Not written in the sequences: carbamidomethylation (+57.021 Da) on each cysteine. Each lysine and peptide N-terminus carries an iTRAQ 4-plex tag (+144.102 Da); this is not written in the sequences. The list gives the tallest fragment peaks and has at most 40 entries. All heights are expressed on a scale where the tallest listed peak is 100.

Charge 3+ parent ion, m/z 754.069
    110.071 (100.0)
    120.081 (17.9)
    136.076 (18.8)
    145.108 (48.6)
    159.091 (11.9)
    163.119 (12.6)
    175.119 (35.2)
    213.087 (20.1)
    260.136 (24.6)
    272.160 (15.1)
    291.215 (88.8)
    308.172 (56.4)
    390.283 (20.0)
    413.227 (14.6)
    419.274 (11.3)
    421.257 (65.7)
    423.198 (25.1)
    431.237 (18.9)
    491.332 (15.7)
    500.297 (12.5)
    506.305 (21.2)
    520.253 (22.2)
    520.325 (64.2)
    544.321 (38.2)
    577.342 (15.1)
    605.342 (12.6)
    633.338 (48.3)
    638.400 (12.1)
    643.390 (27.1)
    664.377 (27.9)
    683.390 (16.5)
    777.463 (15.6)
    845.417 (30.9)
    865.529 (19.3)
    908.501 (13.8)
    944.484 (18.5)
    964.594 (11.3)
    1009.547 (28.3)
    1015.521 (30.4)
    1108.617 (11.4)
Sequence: DYPLPDVAHVTMLSASQK
Est. probability: 99%
Modifications: only the fixed ones; Calculated monoisotopic mass: 2259.1813 Da; Matched intensity: 63%; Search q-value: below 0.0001; Residues the ladder does not order: P5-D6
Explained peaks: y1 = 291.215, y2 = 419.274, y3 = 506.305, y4 = 577.342, y5 = 664.377, y6 = 777.463, y7 = 908.501, y8 = 1009.547, y9 = 1108.617, b1 = 260.136, b2 = 423.198, b3 = 520.253, b4 = 633.338, b6 = 845.417, b7 = 944.484, b8 = 1015.521, a4 = 605.342, internal PD = 213.087, internal LSA = 272.160, internal VAH = 308.172, imm H = 110.071, imm Y = 136.076, whole tag = 145.108

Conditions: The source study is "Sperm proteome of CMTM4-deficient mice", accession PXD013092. The sample material stems from Mus musculus. Digestion protease: trypsin. The data come from Q Exactive.